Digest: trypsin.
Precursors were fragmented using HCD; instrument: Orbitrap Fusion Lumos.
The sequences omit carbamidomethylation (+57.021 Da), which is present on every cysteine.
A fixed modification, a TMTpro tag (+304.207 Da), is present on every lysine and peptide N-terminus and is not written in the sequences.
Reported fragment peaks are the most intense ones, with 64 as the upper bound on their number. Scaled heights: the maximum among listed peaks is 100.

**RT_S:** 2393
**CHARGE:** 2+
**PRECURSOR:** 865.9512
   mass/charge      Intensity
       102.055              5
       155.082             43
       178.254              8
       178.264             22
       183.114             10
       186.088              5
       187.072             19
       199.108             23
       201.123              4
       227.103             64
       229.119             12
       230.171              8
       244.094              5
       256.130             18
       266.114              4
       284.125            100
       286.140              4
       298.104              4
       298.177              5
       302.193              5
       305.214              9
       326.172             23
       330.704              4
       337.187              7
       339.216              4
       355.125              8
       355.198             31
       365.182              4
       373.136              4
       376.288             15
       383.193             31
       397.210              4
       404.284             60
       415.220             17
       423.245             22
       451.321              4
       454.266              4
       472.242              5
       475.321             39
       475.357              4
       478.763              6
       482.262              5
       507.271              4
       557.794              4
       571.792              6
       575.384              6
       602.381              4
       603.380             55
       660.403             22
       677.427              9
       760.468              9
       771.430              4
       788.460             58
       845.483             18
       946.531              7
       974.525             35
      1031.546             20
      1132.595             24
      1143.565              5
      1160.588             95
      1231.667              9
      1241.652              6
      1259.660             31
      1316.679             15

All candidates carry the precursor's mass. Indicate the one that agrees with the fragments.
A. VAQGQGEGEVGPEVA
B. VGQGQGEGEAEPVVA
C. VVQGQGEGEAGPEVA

A, peptide VAQGQGEGEVGPEVA.

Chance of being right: 0.99
Peak annotations:
mz,ion
102.055,imm E
155.082,int. GP
186.088,int. QG
187.072,int. GE
199.108,int. PE-CO
201.123,int. EV-CO
227.103,int. PE
229.119,int. EV
244.094,int. GEG
266.114,int. GPE-H2O
284.125,int. GPE
286.140,int. GEV
305.214,whole tag
326.172,int. PEV
373.136,int. GEGE
376.288,a(1)
383.193,int. EVGP
397.210,y(4)-H2O
404.284,b(1)
415.220,y(4)
472.242,y(5)
475.321,b(2)
575.384,a(3)
603.380,b(3)
660.403,b(4)
760.468,a(5)
771.430,b(5)-NH3
788.460,b(5)
845.483,b(6)
946.531,a(7)
974.525,b(7)
1031.546,b(8)
1132.595,a(9)
1143.565,b(9)-NH3
1160.588,b(9)
1231.667,a(10)
1241.652,b(10)-H2O
1259.660,b(10)
1316.679,b(11)